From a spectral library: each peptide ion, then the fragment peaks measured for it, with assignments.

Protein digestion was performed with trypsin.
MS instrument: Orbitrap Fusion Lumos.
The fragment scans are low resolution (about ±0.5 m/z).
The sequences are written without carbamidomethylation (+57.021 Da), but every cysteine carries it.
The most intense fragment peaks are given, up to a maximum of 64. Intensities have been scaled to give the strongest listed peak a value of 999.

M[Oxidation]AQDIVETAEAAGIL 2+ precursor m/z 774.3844
302.19	188	y3
347.25	207	b3
431.20	202	?
443.46	412	?
452.64	265	?
462.25	232	b4
479.38	999	?
488.36	557	?
530.25	228	?
538.58	201	?
543.57	358	?
547.33	272	a5
552.70	784	?
553.38	358	?
566.52	231	?
573.38	211	y6
575.28	507	b5
588.47	810	?
601.31	194	?
605.27	250	?
646.40	203	a6
656.35	203	b6-H2O
672.49	184	?
674.35	759	b6
679.27	196	?
701.42	191	?
725.86	242	?
729.50	228	?
739.40	252	?
747.38	240	?
755.61	274	?
757.54	200	?
792.54	278	?
803.39	539	b7
814.45	193	?
829.46	202	?
886.47	360	b8-H2O
892.54	204	?
900.53	182	?
904.47	621	b8
906.44	209	?
913.66	234	?
927.54	540	?
928.65	215	?
931.78	258	?
946.44	231	?
951.62	244	?
957.51	508	b9-H2O
965.49	189	?
970.50	199	?
975.55	443	b9
995.69	220	?
1004.57	226	?
1022.50	292	?
1046.86	201	?
1086.58	218	y11 or b10-H2O
1094.60	250	?
1104.57	660	b10
1131.66	906	?
1132.67	319	?
1175.56	384	b11
1278.71	191	?
1285.70	237	b13-H2O
1303.57	396	b13
Match confidence: firm, 99%

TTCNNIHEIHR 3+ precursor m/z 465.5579
155.10	239	?
157.11	76	?
175.14	307	y1
203.14	87	b2
244.20	317	?
272.18	86	?
312.21	136	y2
339.47	72	?
346.39	146	y5++
365.26	152	?
371.08	108	?
371.98	72	?
389.16	126	?
392.39	74	?
402.54	77	?
405.44	97	?
408.61	79	?
414.90	256	?
423.41	90	?
425.30	197	y3
429.56	133	?
431.41	265	?
431.94	71	y10+++
435.29	135	?
445.06	436	?
447.87	292	?
451.90	70	?
453.56	79	?
456.50	171	?
459.59	209	?
459.88	68	?
473.08	270	?
487.01	69	?
499.52	208	?
508.47	868	?
517.04	389	y8++
522.44	141	?
536.47	78	y4-H2O
554.33	376	y4
556.10	87	?
561.40	73	?
565.06	444	?
573.41	90	?
579.57	91	?
584.35	75	?
588.11	390	?
588.95	124	?
596.96	999	y9++
602.33	134	?
629.44	88	?
632.37	124	?
638.89	206	?
647.50	470	y10++
661.17	87	?
691.41	626	y5
703.43	118	?
729.50	74	?
804.47	191	y6
861.53	911	?
862.58	73	?
881.43	85	?
918.51	135	y7
1032.60	148	y8
1043.56	90	?
Match confidence: firm, 99%

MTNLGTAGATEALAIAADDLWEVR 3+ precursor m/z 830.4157
175.18	62	y1
185.16	54	?
274.19	71	y2
347.18	72	b3
403.28	92	y3
450.61	51	?
460.25	74	b4
486.25	56	?
498.31	49	?
500.37	55	?
515.37	151	?
524.42	111	b11++
541.36	57	?
551.05	50	?
559.99	237	b12++
589.37	157	y4
607.43	51	b13-H2O++
614.43	52	?
616.52	118	b13++
643.20	95	?
652.57	81	?
667.36	54	?
671.41	63	b7-H2O
684.30	68	?
694.25	57	?
700.40	54	?
702.47	192	y5
772.58	57	?
787.46	85	?
790.59	56	?
799.45	64	?
813.53	53	?
817.48	256	y6 or b9
824.54	112	prec-H2O+++
843.47	60	?
858.45	84	?
886.56	59	?
900.47	73	b10-H2O
922.53	74	?
932.48	377	y7
971.52	79	?
979.55	72	?
985.63	51	?
987.56	70	?
993.56	122	?
1003.52	796	y8
1012.58	52	?
1022.61	55	?
1029.55	63	b11-H2O
1047.51	116	b11
1057.74	92	?
1064.53	142	?
1074.59	999	y9
1082.56	67	?
1100.53	196	b12-H2O
1118.55	281	b12
1187.67	478	y10
1196.58	51	?
1213.71	81	b13-H2O
1231.67	77	b13
1258.68	346	y11
1284.71	152	b14-H2O
1302.71	150	b14
1371.78	98	y12
Match confidence: firm, 99%

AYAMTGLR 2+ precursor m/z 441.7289
159.22	36	?
175.14	56	y1
197.26	40	?
207.20	293	a2
218.20	36	?
233.31	62	?
235.14	147	b2
247.81	31	?
261.33	29	?
284.45	45	?
288.51	72	?
306.25	77	b3
315.57	30	?
332.27	69	?
334.90	145	?
342.45	40	?
345.30	69	y3
357.66	99	?
385.27	40	?
391.32	32	?
392.09	49	?
397.29	34	?
401.37	162	?
406.48	36	?
411.53	30	?
414.27	29	?
419.30	101	b4-H2O
424.24	38	?
430.26	28	?
431.35	66	?
434.30	35	?
436.39	34	?
446.31	169	y4
466.37	36	?
475.36	30	?
479.29	82	?
483.29	35	?
493.22	29	?
500.33	35	?
504.35	55	?
508.48	59	?
511.30	34	?
514.33	60	?
516.77	90	?
522.34	104	?
528.27	101	?
530.62	36	?
532.35	107	?
535.98	45	?
545.53	36	?
549.29	65	?
559.33	27	y5-H2O
576.35	151	?
577.32	402	y5
605.31	60	?
622.34	166	?
630.44	39	y6-H2O
648.39	999	y6
660.36	35	?
678.33	49	?
700.43	71	?
735.42	54	?
811.45	65	y7
860.56	29	?
Match confidence: firm, 99%